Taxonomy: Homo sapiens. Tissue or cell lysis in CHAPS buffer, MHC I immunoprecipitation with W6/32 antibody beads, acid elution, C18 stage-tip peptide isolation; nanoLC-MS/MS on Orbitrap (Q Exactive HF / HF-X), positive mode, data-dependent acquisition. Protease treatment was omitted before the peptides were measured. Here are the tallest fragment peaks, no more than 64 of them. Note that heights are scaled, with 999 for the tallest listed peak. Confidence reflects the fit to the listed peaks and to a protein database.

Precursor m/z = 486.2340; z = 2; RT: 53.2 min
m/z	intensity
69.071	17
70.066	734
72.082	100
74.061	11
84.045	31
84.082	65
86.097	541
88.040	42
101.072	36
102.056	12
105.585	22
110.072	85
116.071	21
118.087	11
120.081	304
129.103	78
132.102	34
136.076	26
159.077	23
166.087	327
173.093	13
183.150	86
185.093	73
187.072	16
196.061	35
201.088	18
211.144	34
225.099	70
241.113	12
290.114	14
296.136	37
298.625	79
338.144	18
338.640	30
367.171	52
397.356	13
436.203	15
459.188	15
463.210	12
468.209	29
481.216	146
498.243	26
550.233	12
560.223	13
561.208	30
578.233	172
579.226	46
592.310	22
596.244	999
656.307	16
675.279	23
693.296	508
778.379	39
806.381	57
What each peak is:
166.087	y1
225.099	b2
296.136	b3
367.171	b4
481.216	b5
241.113	b5++
596.244	b6
298.625	b6++
693.296	b7
806.381	b8
463.210	b5-H2O
578.233	b6-H2O
290.114	b6-NH3++
675.279	b7-H2O
338.144	b7-H2O++
338.640	b7-NH3++
159.077	int(SA)
183.150	int(PI-CO)
211.144	int(PI)
70.066	P immonium
86.097	L/I immonium
88.040	D immonium
110.072	H immonium
120.081	F immonium
Peptide call: HSAANDPIF (prob. 99%)
Modifications: none; Calculated monoisotopic mass: 970.4508 Da; Mass error: +2.7 ppm; Share of listed intensity explained: 83%; Cleavages seen: 7 of 8; Protein: L-dopachrome tautomerase (DCT, P40126); Species: Homo sapiens; Neutral mass: 970.453 Da; Residues whose order the peaks leave open: H1-S2